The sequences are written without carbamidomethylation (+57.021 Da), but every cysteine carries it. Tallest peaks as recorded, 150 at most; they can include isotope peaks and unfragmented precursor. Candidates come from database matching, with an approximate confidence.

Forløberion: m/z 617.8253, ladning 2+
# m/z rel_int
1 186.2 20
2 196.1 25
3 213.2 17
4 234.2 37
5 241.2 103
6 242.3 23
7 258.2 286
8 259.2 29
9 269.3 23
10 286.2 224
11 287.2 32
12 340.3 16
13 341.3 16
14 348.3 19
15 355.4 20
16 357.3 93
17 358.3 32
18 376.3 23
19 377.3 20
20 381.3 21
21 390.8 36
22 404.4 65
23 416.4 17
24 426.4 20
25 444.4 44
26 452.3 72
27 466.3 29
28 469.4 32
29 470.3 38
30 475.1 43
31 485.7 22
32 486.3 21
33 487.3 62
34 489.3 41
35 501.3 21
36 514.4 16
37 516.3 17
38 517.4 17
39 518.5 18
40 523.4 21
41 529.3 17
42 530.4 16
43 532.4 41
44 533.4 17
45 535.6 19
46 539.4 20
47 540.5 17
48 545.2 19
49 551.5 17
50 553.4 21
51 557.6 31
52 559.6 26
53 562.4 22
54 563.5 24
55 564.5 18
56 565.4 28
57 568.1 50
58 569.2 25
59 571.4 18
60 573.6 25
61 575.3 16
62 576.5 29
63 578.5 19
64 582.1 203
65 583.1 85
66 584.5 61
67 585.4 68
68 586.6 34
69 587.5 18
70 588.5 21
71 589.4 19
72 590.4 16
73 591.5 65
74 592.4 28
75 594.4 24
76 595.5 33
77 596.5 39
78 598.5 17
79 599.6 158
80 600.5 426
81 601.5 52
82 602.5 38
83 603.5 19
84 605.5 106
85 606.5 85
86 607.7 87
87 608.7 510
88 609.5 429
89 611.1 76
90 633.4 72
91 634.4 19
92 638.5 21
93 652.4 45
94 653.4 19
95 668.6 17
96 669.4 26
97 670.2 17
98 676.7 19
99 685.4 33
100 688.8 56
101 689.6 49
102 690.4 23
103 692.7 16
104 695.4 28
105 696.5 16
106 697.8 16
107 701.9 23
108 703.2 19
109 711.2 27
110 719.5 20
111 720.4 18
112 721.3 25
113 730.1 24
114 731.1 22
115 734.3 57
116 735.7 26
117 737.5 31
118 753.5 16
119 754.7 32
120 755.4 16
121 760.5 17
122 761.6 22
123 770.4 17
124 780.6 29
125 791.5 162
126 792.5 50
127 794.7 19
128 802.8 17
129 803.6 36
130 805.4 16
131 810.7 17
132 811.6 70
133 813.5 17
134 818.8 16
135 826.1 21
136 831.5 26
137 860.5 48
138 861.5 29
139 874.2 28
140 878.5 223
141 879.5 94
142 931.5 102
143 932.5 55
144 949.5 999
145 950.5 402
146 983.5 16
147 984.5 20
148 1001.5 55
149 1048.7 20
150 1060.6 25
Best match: WVASGTTQGLSK
Confidence: 99%
Modifications: none
Chemical formula: C54H87N15O18
Explained intensity: 43%
Bonds covered: 9 of 11
Precursor neutral mass: 1233.636 Da
Order not fixed by the main ion series: G9-L10, S11-K12
Annotation:
  234.2 y2+
  258.2 a2+
  286.2 b2+
  357.3 b3+
  358.3 b3+ 13C
  404.4 y4+
  426.4 b4-H2O+
  444.4 b4+
  501.3 b5+
  532.4 y5+
  533.4 y5+ 13C
  608.7 precursor-H2O++
  633.4 y6+
  634.4 y6+ 13C
  685.4 b7-H2O+
  791.5 y8+
  792.5 y8+ 13C
  831.5 b8+
  878.5 y9+
  879.5 y9+ 13C
  931.5 y10-H2O+
  949.5 y10+
  950.5 y10+ 13C
  1001.5 b10+
  1048.7 y11+

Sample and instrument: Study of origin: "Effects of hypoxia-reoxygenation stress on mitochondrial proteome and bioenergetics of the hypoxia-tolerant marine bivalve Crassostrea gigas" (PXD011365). Sample from Magallana gigas. Sample details: material: gill mitochondria; extract: phosphoprotein-enriched mitochondrial proteins. Peptides were generated by digestion with trypsin. Fragment m/z values are accurate only to about 0.5.